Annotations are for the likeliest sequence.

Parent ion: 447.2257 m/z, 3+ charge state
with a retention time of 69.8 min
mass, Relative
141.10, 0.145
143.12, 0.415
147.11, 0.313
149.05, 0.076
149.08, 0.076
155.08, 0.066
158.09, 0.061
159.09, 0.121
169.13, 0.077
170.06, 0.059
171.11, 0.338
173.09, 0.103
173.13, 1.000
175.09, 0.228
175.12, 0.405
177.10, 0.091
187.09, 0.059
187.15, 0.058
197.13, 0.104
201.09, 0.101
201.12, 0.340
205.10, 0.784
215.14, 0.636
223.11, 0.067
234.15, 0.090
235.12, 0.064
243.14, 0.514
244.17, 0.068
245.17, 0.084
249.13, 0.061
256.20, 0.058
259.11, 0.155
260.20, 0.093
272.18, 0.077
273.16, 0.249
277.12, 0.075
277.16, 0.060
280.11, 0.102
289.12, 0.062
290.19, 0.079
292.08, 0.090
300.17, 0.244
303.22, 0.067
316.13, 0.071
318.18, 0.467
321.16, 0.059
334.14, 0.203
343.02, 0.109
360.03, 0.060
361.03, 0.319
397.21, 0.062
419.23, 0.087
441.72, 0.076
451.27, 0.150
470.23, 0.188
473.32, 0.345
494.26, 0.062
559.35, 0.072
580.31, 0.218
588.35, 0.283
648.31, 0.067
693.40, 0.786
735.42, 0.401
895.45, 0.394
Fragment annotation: 175.12 is y1 +R, 303.22 is y2 +K, 473.32 is y4 +GI, 588.35 is y5 +D, 735.42 is y6 +F, 895.45 is y7 +C(cam), 243.14 is b2 +LE, 158.09 is y1-17, 215.14 is a2
Suggested sequence: LEAMC(cam)FDGIKR
ID confidence: firm, 99%
Modifications: carbamidomethylation on C5; Chemical formula: C57H94N16O17S2; Theoretical neutral mass: 1338.6424 Da; Explained intensity: 25%; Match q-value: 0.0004; Source protein: Eukaryotic translation initiation factor 4C (100101157, Q2F5R9); Position in protein: 47-57; Precursor neutral mass: 1338.655 Da; Residues the ladder does not order: L1-E2, A3-M4, G8-I9

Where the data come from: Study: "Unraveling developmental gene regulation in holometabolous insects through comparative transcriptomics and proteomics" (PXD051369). Sample organism: Bombyx mori. Conditions of this sample: material: whole animal; time: egg, freshly laid (white); stage: egg. Protein digestion was performed with trypsin. Mass spectrometer: Orbitrap Exploris 480. Fragmentation method: HCD.